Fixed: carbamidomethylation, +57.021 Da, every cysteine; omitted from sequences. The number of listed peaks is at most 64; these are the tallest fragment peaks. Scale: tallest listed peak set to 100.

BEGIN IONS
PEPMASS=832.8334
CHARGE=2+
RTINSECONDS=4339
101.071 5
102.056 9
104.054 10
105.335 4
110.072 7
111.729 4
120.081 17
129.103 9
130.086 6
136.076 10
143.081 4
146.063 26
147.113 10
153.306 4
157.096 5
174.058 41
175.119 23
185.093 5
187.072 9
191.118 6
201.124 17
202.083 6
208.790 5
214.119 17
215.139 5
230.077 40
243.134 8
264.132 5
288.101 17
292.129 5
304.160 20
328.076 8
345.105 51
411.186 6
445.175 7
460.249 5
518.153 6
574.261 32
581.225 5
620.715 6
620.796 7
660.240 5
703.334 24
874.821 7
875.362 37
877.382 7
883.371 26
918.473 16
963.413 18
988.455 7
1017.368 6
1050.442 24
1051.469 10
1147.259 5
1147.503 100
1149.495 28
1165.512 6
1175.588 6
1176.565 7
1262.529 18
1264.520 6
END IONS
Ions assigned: imm(E) at 102.056, imm(M) at 104.054, internal-GV-CO at 129.103, a_1 at 146.063, internal-GV at 157.096, b_1 at 174.058, y_1 at 175.119, internal-PS at 185.093, internal-ND-CO at 202.083, internal-ND at 230.077, b_2 at 288.101, y_2 at 304.160, internal-NDD at 345.105, internal-PSME at 445.175, y_4 at 460.249, b_4 at 518.153, y_10 2+ at 574.261, y_6 at 703.334, y_8 at 963.413, y_9 at 1050.442, y_10 at 1147.503, y_11 at 1262.529
Sequence: [Acetyl]-MNDDPSMEENGVER, 99%
Modified residues: acetylation on the N-terminus; Chemical formula: C64H101N19O29S2; Precursor error: +4.1 ppm; Matched intensity: 58%; Protein: Inositol 1,4,5-triphosphate receptor associated 2 (IRAG2, Q12912); Protein positions: 57-70

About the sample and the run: Species of origin: Homo sapiens. The sample: material: formalin-fixed paraffin-embedded tumor tissue; clinical group: diffuse large B-cell lymphoma; mixed: patient tumor and super-SILAC cell line standard; extract: tryptic peptides, strong anion exchange fractionation. Enzyme used for proteolysis: trypsin. Fragment ions were generated by HCD.